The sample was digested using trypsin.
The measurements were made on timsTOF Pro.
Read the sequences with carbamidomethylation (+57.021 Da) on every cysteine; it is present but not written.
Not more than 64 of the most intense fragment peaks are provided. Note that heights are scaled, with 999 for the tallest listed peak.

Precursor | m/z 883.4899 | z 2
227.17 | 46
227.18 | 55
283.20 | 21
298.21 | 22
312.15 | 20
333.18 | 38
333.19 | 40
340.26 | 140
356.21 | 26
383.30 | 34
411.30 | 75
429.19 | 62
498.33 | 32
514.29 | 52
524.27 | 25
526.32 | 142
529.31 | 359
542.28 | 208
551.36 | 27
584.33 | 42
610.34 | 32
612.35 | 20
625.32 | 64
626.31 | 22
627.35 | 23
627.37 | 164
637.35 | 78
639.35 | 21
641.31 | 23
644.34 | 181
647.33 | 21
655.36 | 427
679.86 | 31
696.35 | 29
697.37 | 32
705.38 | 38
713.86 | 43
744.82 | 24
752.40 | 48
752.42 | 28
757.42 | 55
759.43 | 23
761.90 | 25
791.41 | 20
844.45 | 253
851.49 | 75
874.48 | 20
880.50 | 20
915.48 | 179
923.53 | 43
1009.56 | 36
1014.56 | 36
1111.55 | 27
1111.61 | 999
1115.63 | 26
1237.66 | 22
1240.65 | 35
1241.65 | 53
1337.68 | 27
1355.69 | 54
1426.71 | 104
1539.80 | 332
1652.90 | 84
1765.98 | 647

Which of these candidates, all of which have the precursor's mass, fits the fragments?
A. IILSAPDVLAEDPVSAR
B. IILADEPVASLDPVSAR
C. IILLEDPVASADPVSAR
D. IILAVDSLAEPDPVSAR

Answer: B
The b and y ion matches total 11 for A, 23 for B, 10 for C and 12 for D.

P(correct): 99%
Interpreted peaks: {"1111.61": "y11", "1765.98": "p", "655.36": "b6", "529.31": "y5", "1539.80": "y15", "844.45": "y8", "644.34": "y6", "915.48": "y9", "627.37": "a6", "526.32": "b5", "340.26": "b3", "1426.71": "y14", "1652.90": "y16", "637.35": "b6-H2O", "411.30": "b4", "851.49": "b8", "227.18": "b2", "757.42": "y7", "1355.69": "y13", "1241.65": "y12 isotope", "713.86": "y14++", "333.18": "y3", "1009.56": "b10", "1014.56": "y10", "1240.65": "y12", "383.30": "a4", "752.42": "b7", "1337.68": "y13-H2O", "761.90": "y15-NH3++", "298.21": "int. ILA", "1237.66": "b12", "874.48": "p-H2O++"}